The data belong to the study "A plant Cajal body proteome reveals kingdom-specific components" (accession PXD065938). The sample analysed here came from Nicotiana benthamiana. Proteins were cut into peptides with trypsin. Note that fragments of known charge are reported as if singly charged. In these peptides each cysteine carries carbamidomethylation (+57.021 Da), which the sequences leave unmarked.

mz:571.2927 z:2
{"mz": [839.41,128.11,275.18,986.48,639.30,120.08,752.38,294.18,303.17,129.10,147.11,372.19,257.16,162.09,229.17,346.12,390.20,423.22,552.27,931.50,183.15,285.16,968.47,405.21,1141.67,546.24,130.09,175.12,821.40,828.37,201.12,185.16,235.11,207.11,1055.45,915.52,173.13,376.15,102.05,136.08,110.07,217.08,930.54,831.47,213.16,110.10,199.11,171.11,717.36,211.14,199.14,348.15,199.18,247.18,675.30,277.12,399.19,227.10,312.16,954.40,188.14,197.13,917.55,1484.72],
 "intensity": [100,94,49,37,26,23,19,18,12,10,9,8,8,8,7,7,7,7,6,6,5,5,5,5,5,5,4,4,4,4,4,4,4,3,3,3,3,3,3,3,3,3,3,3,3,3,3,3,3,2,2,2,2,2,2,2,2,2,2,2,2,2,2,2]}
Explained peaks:
mz,ion
147.11,y1 +K
294.18,y2 +F
423.22,y3 +E
552.27,y4 +E
639.30,y5 +S
752.38,y6 +L
839.41,y7 +S
986.48,y8 +F
303.17,b2 +[Acetyl]-LF
390.20,b3 +S
129.10,y1-H2O
130.09,y1-NH3
405.21,y3-H2O
821.40,y7-H2O
968.47,y8-H2O
285.16,b2-H2O
372.19,b3-H2O
128.11,a1
275.18,a2
173.13,internal SL-CO
201.12,internal SL
207.11,internal FS-CO
217.08,internal SE
235.11,internal FS
277.12,internal EF
346.12,internal SEE
102.05,imm(E)
120.08,imm(F)
Candidate sequences:
- [Acetyl]-LFSLSEEFK, 75%
Precursor neutral mass: 1140.571 Da